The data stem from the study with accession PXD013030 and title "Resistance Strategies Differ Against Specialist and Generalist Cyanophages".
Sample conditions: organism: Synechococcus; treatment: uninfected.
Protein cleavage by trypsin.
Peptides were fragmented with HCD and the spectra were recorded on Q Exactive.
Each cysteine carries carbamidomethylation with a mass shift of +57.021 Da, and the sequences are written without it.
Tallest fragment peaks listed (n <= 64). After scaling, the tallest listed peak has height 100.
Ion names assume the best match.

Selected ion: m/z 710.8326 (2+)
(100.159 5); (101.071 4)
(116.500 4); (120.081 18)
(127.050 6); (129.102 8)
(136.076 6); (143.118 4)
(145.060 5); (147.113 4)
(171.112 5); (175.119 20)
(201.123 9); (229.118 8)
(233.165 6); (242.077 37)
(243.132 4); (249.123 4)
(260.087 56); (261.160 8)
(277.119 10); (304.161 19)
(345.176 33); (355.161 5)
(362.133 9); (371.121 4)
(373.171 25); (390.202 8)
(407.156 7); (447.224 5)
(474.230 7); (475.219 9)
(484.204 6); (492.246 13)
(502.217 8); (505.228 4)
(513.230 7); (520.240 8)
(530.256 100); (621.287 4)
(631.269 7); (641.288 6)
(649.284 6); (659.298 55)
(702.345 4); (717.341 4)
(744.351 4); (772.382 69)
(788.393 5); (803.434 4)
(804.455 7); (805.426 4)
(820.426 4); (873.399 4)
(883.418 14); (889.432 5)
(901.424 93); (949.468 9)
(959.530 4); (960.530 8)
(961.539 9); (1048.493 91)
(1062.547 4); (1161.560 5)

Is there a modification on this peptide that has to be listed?
No, nothing to report.

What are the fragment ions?
- y1, 175.119
- y2, 304.161
- y4, 530.256
- y5, 659.298
- y6, 772.382
- y7, 901.424
- y8, 1048.493
- b2, 145.060
- b3, 260.087
- b4, 373.171
- b5, 520.240
- b6, 649.284
- y4-NH3, 513.230
- y5-H2O, 641.288
- y7-H2O, 883.418
- b2-H2O, 127.050
- b3-H2O, 242.077
- b4-H2O, 355.161
- b6-H2O, 631.269
- b7-H2O, 744.351
- b8-H2O, 873.399
- a4, 345.176
- a5, 492.246
- a6, 621.287
- int(DL-CO), 201.123
- int(DL), 229.118
- int(LF-CO), 233.165
- int(EL), 243.132
- int(FE-CO), 249.123
- int(LF), 261.160
- int(FE), 277.119
- int(LFE), 390.202
- int(DLFE), 505.228
- Imm-F, 120.081

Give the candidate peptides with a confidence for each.
GSDLFELEPEER
ID confidence: high

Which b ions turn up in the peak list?
b2, b3, b4, b5 and b6.

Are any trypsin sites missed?
No.

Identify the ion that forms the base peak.
The identity of the m/z 530.256 peak is y4: the last 4 residues (PEER), charge 1+.

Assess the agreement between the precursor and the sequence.
The m/z should be 710.8332 in theory, so the error is -0.8 ppm.